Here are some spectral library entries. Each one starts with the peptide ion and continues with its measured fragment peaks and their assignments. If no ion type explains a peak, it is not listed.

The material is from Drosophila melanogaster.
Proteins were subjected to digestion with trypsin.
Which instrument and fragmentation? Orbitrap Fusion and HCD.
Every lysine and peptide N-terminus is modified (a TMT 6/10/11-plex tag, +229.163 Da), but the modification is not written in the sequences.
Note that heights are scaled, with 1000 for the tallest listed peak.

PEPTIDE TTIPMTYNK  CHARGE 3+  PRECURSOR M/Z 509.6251
136.076;327 "imm. Y", 201.105;61 "int. PM-CO", 229.100;59 "int. PM", 230.170;382 "intact tag", 312.137;76 "int. PMT-H2O", 330.147;39 "int. PMT", 331.217;81 "b1", 376.275;542 "y1", 404.269;52 "a2", 414.254;76 "b2-H2O",
432.264;475 "b2", 473.291;92 "y2-NH3", 490.317;584 "y2", 517.353;224 "a3", 527.338;99 "b3-H2O", 545.348;1000 "b3", 636.354;25 "y3-NH3", 642.401;41 "b4", 653.380;295 "y3", 737.398;18 "y4-NH3",
745.447;60 "a5", 754.428;192 "y4", 773.441;182 "b5", 856.478;72 "b6-H2O", 867.458;33 "y5-H2O", 874.488;53 "b6", 885.468;45 "y5"
Est. probability: 99%

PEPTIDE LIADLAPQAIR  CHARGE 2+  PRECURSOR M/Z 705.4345
158.092;52 "y1-NH3", 175.118;315 "y1", 198.123;37 "int. PQ-CO", 226.118;185 "int. PQ", 230.169;1000 "intact tag", 271.175;42 "y2-NH3", 288.202;29 "y2", 297.155;173 "int. APQ", 300.154;45 "int. IAD", 315.258;277 "a1",
342.212;39 "y3-NH3", 343.253;531 "b1", 359.239;34 "y3", 410.238;57 "int. LAPQ", 428.341;46 "a2", 456.337;222 "b2", 527.373;94 "b3", 567.323;174 "y5-NH3", 584.350;154 "y5", 638.362;30 "y6-NH3",
642.400;609 "b4", 655.386;89 "y6", 755.485;281 "b5", 768.470;763 "y7", 798.526;29 "a6", 826.521;544 "b6", 883.497;135 "y8", 954.533;289 "y9", 1051.632;34 "b8", 1067.617;360 "y10",
1122.670;39 "b9"
Est. probability: 99%

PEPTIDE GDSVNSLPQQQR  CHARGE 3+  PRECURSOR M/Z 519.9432
158.092;83 "y1-NH3", 175.119;362 "y1", 226.118;83 "int. PQ", 230.170;382 "intact tag", 286.150;43 "y2-NH3", 303.177;61 "y2", 328.677;110 "y5++", 354.176;55 "int. PQQ", 402.218;313 "b2", 431.235;71 "y3",
461.255;41 "a3", 471.239;48 "b3-H2O", 489.250;529 "b3", 542.267;40 "y4-NH3", 559.294;109 "y4", 560.322;125 "a4", 588.318;337 "b4", 636.318;74 "y11++", 639.319;80 "y5-NH3", 656.346;1000 "y5",
674.365;43 "a5", 702.361;285 "b5", 761.398;120 "a6", 771.382;251 "b6-H2O", 789.393;232 "b6", 856.463;46 "y7"
Est. probability: 99%

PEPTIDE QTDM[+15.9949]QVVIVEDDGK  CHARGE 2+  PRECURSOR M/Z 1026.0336
230.170;981 "intact tag", 330.233;211 "a1", 358.227;300 "b1", 376.274;146 "y1", 433.296;1000 "y2", 459.275;190 "b2", 546.307;155 "a3", 548.323;345 "y3", 574.301;674 "b3", 657.339;92 "b4-CH4SO",
663.349;182 "y4", 721.338;49 "b4", 785.397;302 "b5-CH4SO", 792.392;214 "y5", 849.395;34 "b5", 884.466;224 "b6-CH4SO", 891.461;206 "y6", 948.461;36 "b6", 983.531;245 "b7-CH4SO", 984.537;298 "b7-CH4SO isotope",
994.039;38 "precursor-CH4SO++", 1004.542;146 "y7", 1019.533;33 "a7", 1047.530;35 "b7", 1096.618;124 "b8-CH4SO", 1097.618;130 "b8-CH4SO isotope", 1103.609;153 "y8"
Est. probability: 90%

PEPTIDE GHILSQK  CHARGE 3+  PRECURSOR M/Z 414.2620
212.629;87 "b2++", 230.170;205 "intact tag", 244.157;14 "y2-NH3++", 259.196;30 "a1", 269.171;13 "b3++", 287.191;221 "b1", 376.275;233 "y1", 396.255;376 "a2", 424.250;1000 "b2", 486.323;14 "y2-H2O",
487.307;73 "y2-NH3", 504.334;91 "y2", 509.339;80 "a3", 537.334;131 "b3", 573.356;17 "y3-H2O", 574.338;19 "y3-NH3", 591.366;294 "y3", 704.451;59 "y4"
Est. probability: 99%

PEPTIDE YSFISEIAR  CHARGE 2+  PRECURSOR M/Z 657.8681
120.081;84 "imm. F", 136.075;43 "imm. Y", 158.092;105 "y1-NH3", 175.119;541 "y1", 217.081;58 "int. SE", 229.129;133 "y2-NH3", 230.170;1000 "intact tag", 235.107;31 "int. SF", 246.155;53 "y2", 312.154;30 "int. ISE-H2O",
330.165;47 "int. ISE", 342.212;52 "y3-NH3", 359.239;212 "y3", 365.237;155 "a1", 393.232;184 "b1", 452.268;36 "a2", 480.264;169 "b2", 488.282;32 "y4", 575.313;87 "y5", 599.337;80 "a3",
627.332;372 "b3", 648.859;84 "precursor-H2O++", 688.397;67 "y6", 712.421;48 "a4", 740.416;237 "b4", 809.437;134 "b5-H2O", 827.448;247 "b5", 835.465;112 "y7", 922.497;355 "y8", 928.494;131 "a6",
938.480;127 "b6-H2O", 956.490;536 "b6", 1069.574;97 "b7"
Est. probability: 99%